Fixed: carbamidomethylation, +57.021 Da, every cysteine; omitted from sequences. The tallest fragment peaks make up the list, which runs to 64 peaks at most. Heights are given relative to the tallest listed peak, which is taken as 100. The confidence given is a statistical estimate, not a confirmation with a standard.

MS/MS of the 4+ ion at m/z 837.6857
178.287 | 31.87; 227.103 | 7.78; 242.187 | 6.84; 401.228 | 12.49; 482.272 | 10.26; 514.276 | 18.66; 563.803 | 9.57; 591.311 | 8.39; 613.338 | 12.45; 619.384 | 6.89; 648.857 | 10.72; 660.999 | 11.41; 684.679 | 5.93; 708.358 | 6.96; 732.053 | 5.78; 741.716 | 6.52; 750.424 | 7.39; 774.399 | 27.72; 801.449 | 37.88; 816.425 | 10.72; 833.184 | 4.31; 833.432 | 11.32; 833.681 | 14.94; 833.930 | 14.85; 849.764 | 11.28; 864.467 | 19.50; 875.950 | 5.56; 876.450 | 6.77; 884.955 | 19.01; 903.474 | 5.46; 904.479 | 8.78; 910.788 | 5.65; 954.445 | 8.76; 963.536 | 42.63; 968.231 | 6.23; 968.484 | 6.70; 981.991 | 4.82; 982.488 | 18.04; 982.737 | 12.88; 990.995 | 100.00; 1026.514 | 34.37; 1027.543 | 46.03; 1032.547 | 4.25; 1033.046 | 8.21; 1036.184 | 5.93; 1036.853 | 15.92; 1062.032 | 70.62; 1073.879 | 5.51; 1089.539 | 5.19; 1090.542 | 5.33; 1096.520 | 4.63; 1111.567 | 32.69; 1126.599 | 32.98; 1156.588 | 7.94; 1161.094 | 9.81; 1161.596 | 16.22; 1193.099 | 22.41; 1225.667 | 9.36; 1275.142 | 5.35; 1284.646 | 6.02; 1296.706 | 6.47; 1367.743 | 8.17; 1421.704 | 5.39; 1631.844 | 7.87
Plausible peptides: {"KLYTLMNVYVAAPDHPIHQEPEPLSEVTR": "99%"}
Modified residues: none | Molecular formula: C151H235N39O45S | Theoretical neutral mass: 3346.7020 Da | Mass error: +3.5 ppm | Intensity explained: 86% | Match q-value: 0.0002 | Source protein: HTH-type transcriptional regulator YhaJ (yhaJ, P67661) | Position in protein: 166-194 | Organism: Escherichia coli | Residues the ladder does not order: Y3-L5, P13-D14, P16-I17, P21-E22, P23-L24, S25-R29
Explained peaks:
591.31	y5
801.45	y7
401.23	y7²⁺
1027.54	y9
514.28	y9²⁺
1156.59	y10
1284.65	y11
1421.70	y12
1631.84	y14
816.43	y14²⁺
884.96	y15²⁺
991.00	y17²⁺
661.00	y17³⁺
1026.51	y18²⁺
684.68	y18³⁺
1062.03	y19²⁺
708.36	y19³⁺
1111.57	y20²⁺
1193.10	y21²⁺
1036.18	y27³⁺
1073.88	y28³⁺
242.19	b2
619.38	b5
750.42	b6
864.47	b7
963.54	b8
482.27	b8²⁺
1126.60	b9
563.80	b9²⁺
1225.67	b10
613.34	b10²⁺
1296.71	b11
648.86	b11²⁺
1367.74	b12
1032.55	b18²⁺
1161.09	b20²⁺
774.40	b20³⁺
849.76	b22³⁺
875.95	y15-H2O²⁺
876.45	y15-NH3²⁺
981.99	y17-H2O²⁺
982.49	y17-NH3²⁺
833.18	precursor-H2O⁴⁺
833.43	precursor-NH3⁴⁺
227.10	int. EP
833.68	precursor-NH3⁴⁺ 13C
833.93	precursor-NH3⁴⁺ 13C2
1033.05	b18²⁺ 13C
1161.60	b20²⁺ 13C

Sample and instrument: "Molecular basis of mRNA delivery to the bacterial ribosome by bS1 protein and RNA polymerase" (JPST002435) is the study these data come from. The sample under study is from Escherichia coli. Recorded for this sample: fraction: peptide SEC fraction 6. Digestion: trypsin. Instrument: Orbitrap Fusion Lumos, HCD.